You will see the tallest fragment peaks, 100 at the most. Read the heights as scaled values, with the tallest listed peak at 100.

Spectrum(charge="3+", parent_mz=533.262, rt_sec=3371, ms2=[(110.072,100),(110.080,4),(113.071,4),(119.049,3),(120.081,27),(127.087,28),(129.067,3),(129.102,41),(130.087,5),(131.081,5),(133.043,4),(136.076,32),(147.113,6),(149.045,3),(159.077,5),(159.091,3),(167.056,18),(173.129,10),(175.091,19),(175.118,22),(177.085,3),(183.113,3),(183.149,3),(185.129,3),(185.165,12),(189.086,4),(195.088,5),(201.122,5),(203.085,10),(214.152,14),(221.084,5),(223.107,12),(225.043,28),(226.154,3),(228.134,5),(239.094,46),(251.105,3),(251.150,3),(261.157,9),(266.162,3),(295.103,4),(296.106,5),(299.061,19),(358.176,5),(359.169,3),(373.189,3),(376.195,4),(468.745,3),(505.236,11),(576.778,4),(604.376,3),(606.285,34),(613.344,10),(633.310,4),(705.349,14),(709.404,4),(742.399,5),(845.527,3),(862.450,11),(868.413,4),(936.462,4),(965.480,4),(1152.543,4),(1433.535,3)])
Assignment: LVC[Carbamidomethyl]YPPYVTENSR, firm
Molecular formula: C71H108N18O22S | Bond coverage: 8 of 12 | Source protein: Sushi, von Willebrand factor type A, EGF and pentraxin domain-containing protein 1 (DPMN_082738, A0A9D3Y9T2) | Taxon: Dreissena polymorpha | Neutral mass: 1596.764 Da
Matched peaks: immonium C(cam) at 133.043; immonium Y at 136.076; y1 at 175.118; a2 at 185.165; int(YPP) at 358.176; y3-NH3 at 359.169; b3 at 373.189; y3 at 376.195; y4 at 505.236; y5 at 606.285; b5 at 633.310; y6 at 705.349; y7 at 868.413; y8 at 965.480

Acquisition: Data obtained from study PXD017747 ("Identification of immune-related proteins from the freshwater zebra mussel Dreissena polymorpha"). Organism of origin: Dreissena polymorpha. Proteins were subjected to digestion with trypsin. The instrument used was Q Exactive HF.